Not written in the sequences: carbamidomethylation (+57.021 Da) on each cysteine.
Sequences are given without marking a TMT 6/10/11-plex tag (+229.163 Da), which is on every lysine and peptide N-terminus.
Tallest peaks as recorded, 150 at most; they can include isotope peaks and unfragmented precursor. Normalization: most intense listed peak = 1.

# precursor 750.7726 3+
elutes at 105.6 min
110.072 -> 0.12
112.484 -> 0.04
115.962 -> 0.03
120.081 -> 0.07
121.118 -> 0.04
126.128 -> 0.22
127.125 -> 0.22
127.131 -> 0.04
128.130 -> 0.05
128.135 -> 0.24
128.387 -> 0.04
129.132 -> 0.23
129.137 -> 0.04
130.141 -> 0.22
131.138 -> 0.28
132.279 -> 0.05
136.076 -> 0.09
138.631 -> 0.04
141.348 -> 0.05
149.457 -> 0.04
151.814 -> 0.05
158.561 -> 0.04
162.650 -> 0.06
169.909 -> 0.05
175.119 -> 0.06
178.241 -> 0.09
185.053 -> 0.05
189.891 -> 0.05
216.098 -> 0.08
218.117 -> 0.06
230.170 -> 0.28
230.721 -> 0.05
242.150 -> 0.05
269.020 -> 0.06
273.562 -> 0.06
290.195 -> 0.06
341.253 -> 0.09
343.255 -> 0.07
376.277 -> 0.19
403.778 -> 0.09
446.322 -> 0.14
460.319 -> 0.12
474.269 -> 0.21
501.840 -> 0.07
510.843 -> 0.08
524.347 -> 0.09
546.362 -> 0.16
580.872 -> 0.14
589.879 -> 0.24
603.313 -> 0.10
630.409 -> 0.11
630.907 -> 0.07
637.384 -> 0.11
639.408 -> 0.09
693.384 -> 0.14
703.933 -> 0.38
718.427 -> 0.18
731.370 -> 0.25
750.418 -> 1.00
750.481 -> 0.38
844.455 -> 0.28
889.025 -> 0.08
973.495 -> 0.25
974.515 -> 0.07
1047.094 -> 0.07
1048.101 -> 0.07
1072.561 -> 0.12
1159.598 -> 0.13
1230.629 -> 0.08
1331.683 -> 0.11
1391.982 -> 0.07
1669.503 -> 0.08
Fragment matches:
  175.119 y1 +R
  474.269 y4 +PTT
  603.313 y5 +E
  731.370 y6 +Q
  844.455 y7 +I
  973.495 y8 +E
  1072.561 y9 +V
  1159.598 y10 +S
  1230.629 y11 +A
  1331.683 y12 +T
  343.255 b1 +L
  403.778 b5++
  460.319 b6++ +I
  510.843 b7++ +T
  546.362 b8++ +A
  589.879 b9++ +S
  639.408 b10++ +V
  703.933 b11++ +E
  889.025 b14++ +IQE
  290.195 b3-NH3++
  501.840 b7-H2O++
  580.872 b9-H2O++
  630.409 b10-H2O++
  242.150 int(IQ)
  230.170 whole tag
  126.128 reporter
  127.125 reporter
  127.131 reporter
  128.130 reporter
  128.135 reporter
  129.132 reporter
  129.137 reporter
  130.141 reporter
  131.138 reporter
  630.907 b10-H2O++ isotope
Sequences that fit:
1) LRPIPITASVEIQEPTTR (secure)
Elemental formula: C97[13C]4H173N26[15N]O30; Monoisotopic mass: 2249.2946 Da; Explained intensity: 57%; Bonds covered: 12 of 17; Species: Felis catus; Order not fixed by the main ion series: R2-P5, P15-T17

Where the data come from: Taxon: Felis catus. Sample details: material: kidney medulla. The proteins had been digested by trypsin. Spectrometer: Orbitrap Fusion Lumos.